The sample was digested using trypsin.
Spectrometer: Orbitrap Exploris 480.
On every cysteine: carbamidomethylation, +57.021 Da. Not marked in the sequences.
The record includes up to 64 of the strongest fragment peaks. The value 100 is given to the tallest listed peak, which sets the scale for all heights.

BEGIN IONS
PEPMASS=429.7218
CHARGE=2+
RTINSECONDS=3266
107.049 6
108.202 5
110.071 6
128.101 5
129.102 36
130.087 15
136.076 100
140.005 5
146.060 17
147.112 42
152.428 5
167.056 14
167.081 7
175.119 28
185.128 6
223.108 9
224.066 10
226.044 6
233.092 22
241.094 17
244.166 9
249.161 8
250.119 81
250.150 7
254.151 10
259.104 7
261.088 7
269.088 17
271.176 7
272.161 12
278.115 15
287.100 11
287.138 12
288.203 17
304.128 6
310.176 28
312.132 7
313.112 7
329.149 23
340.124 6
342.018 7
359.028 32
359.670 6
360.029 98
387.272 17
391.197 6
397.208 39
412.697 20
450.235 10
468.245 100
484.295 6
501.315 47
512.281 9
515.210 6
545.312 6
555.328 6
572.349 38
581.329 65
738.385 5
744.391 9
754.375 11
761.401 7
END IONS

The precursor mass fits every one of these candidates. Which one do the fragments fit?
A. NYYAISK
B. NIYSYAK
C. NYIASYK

C

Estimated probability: 0.99
Identified fragments: 129.102 y1-18 | 130.087 y1-17 | 136.076 immonium Y | 147.112 y1 | 185.128 int IA | 250.119 a2 | 254.151 int IAS-18 | 261.088 b2-17 | 272.161 int IAS | 278.115 b2 | 310.176 y2 | 391.197 b3 | 397.208 y3 | 450.235 y4-18 | 468.245 y4 | 581.329 y5 | 744.391 y6